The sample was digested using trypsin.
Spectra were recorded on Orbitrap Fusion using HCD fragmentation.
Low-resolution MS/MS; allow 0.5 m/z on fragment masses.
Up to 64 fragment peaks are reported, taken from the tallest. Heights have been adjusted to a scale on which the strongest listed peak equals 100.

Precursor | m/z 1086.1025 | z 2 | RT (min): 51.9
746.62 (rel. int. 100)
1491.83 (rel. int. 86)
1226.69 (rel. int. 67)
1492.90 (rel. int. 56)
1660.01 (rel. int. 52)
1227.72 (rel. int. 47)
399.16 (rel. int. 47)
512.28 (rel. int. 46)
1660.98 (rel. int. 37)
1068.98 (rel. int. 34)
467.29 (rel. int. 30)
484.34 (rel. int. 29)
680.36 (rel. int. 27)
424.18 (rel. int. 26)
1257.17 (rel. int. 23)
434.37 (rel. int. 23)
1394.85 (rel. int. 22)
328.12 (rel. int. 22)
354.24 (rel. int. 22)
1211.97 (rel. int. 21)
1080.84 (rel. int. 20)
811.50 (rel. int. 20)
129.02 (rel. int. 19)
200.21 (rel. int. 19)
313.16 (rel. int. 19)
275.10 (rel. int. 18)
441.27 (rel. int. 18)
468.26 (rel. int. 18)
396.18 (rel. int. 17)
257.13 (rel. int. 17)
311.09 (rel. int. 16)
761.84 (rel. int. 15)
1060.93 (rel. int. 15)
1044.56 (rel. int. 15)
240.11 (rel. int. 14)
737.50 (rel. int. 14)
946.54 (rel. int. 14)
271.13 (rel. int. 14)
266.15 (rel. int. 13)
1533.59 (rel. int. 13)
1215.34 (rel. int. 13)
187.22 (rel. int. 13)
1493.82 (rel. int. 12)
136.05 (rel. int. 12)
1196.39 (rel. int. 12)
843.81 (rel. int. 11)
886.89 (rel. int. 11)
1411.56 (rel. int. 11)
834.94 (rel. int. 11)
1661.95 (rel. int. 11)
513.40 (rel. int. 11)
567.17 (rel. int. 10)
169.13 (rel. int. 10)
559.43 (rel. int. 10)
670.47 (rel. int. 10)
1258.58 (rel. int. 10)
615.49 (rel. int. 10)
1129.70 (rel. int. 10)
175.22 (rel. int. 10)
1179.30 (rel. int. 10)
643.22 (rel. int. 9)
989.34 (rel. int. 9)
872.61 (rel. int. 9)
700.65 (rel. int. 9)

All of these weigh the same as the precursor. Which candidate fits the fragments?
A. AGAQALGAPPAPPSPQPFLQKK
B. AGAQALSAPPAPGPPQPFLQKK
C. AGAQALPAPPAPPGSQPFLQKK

C.

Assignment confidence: confident, 99%
Ion assignments:
129.02 → b2
200.21 → b3
257.13 → y2-H2O
275.10 → y2
311.09 → b4-NH3
328.12 → b4
399.16 → b5
484.34 → a6
512.28 → b6
513.40 → b6 iso1
680.36 → b8
746.62 → y14++
1129.70 → y10
1226.69 → y11
1227.72 → y11 iso1
1394.85 → y13
1491.83 → y14
1492.90 → y14 iso1
1660.01 → y16
1660.98 → y16 iso1